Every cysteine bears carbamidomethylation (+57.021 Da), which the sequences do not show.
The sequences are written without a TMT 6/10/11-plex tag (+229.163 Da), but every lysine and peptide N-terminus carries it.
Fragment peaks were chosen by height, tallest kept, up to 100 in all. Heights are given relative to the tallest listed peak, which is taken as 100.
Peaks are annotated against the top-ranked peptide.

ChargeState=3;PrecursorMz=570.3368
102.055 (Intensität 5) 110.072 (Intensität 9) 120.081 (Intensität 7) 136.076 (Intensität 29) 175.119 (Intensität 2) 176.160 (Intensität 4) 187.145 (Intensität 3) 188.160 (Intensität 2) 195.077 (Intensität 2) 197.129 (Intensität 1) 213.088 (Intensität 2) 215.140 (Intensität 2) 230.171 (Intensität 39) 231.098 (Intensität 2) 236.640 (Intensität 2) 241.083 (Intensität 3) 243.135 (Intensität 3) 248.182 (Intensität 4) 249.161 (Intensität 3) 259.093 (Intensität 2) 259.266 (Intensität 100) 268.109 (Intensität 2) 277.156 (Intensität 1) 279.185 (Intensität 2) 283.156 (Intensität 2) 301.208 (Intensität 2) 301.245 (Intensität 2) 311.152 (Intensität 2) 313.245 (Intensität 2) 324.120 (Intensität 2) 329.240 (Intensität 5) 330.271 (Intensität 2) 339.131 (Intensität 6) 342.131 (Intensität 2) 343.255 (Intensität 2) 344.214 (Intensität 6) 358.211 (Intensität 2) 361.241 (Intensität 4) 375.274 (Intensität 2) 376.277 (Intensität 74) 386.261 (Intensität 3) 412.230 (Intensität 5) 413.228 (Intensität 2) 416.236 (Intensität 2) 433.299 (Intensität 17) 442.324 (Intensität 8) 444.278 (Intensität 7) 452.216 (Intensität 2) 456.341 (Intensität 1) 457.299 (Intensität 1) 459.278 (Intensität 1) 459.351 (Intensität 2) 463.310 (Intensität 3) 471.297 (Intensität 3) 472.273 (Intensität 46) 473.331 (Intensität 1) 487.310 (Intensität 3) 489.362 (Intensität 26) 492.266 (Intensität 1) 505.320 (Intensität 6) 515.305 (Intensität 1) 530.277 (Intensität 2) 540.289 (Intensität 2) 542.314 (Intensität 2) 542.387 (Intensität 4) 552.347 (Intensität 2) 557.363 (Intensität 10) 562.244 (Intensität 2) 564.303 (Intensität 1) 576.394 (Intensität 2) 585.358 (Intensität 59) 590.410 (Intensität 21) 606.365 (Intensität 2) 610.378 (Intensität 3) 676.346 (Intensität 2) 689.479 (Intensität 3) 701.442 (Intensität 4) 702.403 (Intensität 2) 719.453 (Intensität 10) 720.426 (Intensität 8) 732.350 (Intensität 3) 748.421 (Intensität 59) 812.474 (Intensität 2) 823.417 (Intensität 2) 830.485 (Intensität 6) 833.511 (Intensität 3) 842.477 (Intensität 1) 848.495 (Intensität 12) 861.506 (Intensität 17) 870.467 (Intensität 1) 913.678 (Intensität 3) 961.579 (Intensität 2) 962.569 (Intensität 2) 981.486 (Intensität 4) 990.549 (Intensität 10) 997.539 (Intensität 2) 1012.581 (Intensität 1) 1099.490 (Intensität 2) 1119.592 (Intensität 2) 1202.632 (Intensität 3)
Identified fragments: 102.055 is imm E; 136.076 is imm Y; 187.145 is internal-TL-28; 197.129 is internal-TL-18; 213.088 is internal-ET-18; 215.140 is internal-TL; 230.171 is whole tag; 231.098 is internal-ET; 241.083 is internal-EE-18; 243.135 is internal-IE; 249.161 is internal-IY-28; 259.093 is internal-EE; 277.156 is internal-IY; 344.214 is b1; 376.277 is y1; 416.236 is y5-17^2; 444.278 is a2; 472.273 is b2; 489.362 is y2; 557.363 is a3; 585.358 is b3; 590.410 is y3; 701.442 is y4-18; 719.453 is y4; 720.426 is a4; 748.421 is b4; 830.485 is y5-18; 833.511 is a5; 848.495 is y5; 861.506 is b5; 961.579 is y6; 990.549 is b6; 1119.592 is b7; 1202.632 is b8-18
Candidate: NQIYIEETLK (0.99)
PTMs: only the fixed ones | Chemical formula: C72[13C]8H131N15[15N]2O23 | Calculated mass: 1707.9813 Da | Mass error: +4.3 ppm | Matched intensity: 63% | Backbone bonds with an ion: 9 of 9 | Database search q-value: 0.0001 | Order not fixed by the main ion series: none

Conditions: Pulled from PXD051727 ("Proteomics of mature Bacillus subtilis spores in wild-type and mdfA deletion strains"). Sample source (organism): Bacillus subtilis PY79. Sample details: strain: PY79; material: mature spores; extract: high pH reversed-phase peptide fraction; fraction: 3. Proteins were digested with trypsin. Analysis was carried out on Orbitrap Fusion.